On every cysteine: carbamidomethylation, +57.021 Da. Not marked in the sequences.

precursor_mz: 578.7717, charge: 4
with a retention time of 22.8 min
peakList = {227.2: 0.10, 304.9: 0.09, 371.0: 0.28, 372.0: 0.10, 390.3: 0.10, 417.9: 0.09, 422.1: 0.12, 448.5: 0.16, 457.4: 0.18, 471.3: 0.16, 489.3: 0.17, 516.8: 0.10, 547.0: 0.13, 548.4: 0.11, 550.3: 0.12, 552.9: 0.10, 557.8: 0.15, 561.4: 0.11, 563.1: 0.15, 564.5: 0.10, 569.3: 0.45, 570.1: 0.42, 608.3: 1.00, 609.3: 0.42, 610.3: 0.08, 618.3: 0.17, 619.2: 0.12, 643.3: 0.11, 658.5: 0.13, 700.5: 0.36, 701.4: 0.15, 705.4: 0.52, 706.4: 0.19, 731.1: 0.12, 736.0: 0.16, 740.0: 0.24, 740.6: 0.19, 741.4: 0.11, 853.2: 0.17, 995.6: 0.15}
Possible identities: {"RSQVHPEYSEGEAHSEVSQR": 0.99}
Formula: C95H146N32O36 | Theoretical neutral mass: 2311.0577 Da | Precursor mass error: -0.0 ppm | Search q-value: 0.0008 | Observed mass: 2311.058 Da
Peak assignments: y3 +SQR at 390.3, y4 +V at 489.3, y5 +E at 618.3, y8++ +AHS at 457.4, y10++ +GE at 550.3, y12++ +SE at 658.5, y13++ +Y at 740.0, y15+++ +PE at 569.3, b4 at 471.3, b5 +H at 608.3, b5++ at 304.9, b7++ +PE at 417.9, b12++ at 700.5, b13++ +A at 736.0, y6 or b6 at 705.4, b5 13C at 609.3

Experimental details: In terms of species, the sample is from Mus musculus. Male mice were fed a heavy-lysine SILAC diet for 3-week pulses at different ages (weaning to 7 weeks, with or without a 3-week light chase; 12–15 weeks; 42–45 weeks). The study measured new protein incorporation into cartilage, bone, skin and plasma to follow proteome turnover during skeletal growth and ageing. Sample conditions: treatment: pulsed SILAC heavy lysine diet. Digestion: trypsin. Fragmentation | CID. Fragment tolerance: 0.5 m/z.